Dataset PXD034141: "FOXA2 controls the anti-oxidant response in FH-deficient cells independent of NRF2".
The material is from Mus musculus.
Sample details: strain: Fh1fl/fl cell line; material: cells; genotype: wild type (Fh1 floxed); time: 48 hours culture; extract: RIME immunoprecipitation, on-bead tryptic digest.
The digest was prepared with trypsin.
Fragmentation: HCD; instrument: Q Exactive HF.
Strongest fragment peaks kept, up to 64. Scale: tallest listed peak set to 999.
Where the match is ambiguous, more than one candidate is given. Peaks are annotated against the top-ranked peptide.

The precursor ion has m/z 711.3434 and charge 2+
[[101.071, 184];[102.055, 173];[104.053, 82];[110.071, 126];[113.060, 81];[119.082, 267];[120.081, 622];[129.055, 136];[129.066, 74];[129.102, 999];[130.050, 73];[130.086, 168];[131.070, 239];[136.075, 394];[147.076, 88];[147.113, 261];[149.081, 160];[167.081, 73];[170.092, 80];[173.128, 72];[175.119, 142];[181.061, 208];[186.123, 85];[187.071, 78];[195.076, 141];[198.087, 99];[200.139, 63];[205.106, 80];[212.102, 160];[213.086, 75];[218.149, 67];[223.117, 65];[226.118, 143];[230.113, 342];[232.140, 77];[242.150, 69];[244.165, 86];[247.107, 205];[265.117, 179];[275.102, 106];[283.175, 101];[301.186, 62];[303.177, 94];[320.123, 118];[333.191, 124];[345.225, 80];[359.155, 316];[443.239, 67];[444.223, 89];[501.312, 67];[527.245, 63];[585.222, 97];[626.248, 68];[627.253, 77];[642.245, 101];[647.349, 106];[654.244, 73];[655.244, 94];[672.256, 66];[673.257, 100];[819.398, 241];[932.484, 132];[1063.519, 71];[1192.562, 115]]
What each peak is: 101.07 immonium Q; 102.06 immonium E; 104.05 immonium M; 129.10 y(1)-H2O+; 130.09 y(1)-NH3+; 147.11 y(1)+; 212.10 b(2)-H2O+; 213.09 b(2)-NH3+; 230.11 b(2)+; 333.19 y(2)+; 359.16 b(3)+; 443.24 y(3)-H2O+; 444.22 y(3)-NH3+; 647.35 y(5)+; 819.40 y(7)+; 932.48 y(8)+; 1063.52 y(9)+; 1192.56 y(10)+
Shortlist: {"TQEMLGDSVQWK": "very high"}
Chemical formula: C61H96N16O21S
Calculated mass: 1420.6657 Da
Backbone bonds with an ion: 7 of 11
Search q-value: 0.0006
Species: Mus musculus
Measured neutral mass: 1420.672 Da